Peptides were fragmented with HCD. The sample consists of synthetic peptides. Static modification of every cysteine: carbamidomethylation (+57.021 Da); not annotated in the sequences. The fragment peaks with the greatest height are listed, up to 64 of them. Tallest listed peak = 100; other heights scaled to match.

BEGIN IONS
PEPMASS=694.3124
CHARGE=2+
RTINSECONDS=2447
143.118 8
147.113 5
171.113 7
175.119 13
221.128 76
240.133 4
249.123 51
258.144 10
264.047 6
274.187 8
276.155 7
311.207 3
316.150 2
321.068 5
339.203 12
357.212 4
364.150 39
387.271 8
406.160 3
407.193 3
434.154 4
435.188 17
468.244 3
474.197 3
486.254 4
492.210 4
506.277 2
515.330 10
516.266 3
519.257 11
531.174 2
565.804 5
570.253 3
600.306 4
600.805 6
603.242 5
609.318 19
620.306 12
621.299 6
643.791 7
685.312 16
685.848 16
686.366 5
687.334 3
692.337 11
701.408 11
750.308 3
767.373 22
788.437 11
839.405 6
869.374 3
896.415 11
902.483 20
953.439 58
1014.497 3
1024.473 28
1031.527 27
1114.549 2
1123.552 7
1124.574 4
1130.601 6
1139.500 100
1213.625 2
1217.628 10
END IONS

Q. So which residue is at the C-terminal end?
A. Lysine [K].

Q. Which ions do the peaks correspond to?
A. 147.11: y1 | 221.13: a2 | 249.12: b2 | 258.14: y2-H2O | 276.16: y2 | 364.15: b3 | 407.19: a4 | 435.19: b4 | 474.20: b5-H2O | 492.21: b5 | 519.26: y4 | 570.25: y10++ | 603.24: b6-H2O | 620.31: y5 | 643.79: y11++ | 685.31: precursor-H2O++ | 750.31: b7-H2O | 767.37: y6 | 869.37: b8 | 896.42: y7 | 953.44: y8 | 1024.47: y9 | 1139.50: y10

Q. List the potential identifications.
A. TFDAGEFTGWEK (very high, 99%)
Likely co-fragmented peptide: GISVENSWQIVR, charge 2, m/z 694.37; its peaks: 171.11: b2 | 175.12: y1 | 274.19: y2 | 357.21: b4 | 387.27: y3 | 486.25: b5 | 515.33: y4 | 687.33: b7 | 701.41: y5 | 788.44: y6 | 902.48: y7 | 1031.53: y8 | 1114.55: b10 | 1130.60: y9 | 1213.63: b11 | 1217.63: y10